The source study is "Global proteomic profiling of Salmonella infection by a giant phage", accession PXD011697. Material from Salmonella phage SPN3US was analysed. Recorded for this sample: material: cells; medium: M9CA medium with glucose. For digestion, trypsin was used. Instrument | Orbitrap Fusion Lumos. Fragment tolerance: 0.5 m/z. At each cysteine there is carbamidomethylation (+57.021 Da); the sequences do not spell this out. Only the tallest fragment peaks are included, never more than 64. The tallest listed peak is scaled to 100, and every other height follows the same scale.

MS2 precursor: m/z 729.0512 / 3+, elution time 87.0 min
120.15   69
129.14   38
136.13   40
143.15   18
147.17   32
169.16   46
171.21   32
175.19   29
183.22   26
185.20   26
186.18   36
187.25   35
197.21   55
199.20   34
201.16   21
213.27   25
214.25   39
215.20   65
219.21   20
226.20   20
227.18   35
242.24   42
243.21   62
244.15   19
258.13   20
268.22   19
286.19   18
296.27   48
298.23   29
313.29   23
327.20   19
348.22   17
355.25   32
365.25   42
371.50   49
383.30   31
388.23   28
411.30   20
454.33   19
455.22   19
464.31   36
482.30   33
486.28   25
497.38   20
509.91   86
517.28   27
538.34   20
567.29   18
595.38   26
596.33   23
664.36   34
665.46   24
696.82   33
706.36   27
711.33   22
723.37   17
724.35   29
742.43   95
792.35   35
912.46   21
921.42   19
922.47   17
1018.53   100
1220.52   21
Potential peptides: {"LEPVVSVLQSDPEQFEQLK": "near certain, 99%"}
Calculated monoisotopic mass: 2184.1314 Da; Precursor mass error: +0.2 ppm; Matched intensity: 39%; Backbone bonds with an ion: 13 of 18; Residues the ladder does not order: L1-E2, P3-V5, L8-Q9, Q17-L18
Assigned peaks:
120.15,immonium F
129.14,y1-H2O
147.17,y1
215.20,a2
242.24,y2-H2O
243.21,b2
313.29,b6²⁺
388.23,y3
411.30,a4
509.91,y8²⁺
517.28,y4
538.34,b5
567.29,y9²⁺
664.36,y5
706.36,b7-H2O
723.37,precursor-H2O³⁺
724.35,b7
792.35,y6
921.42,y7
1018.53,y8
1220.52,y10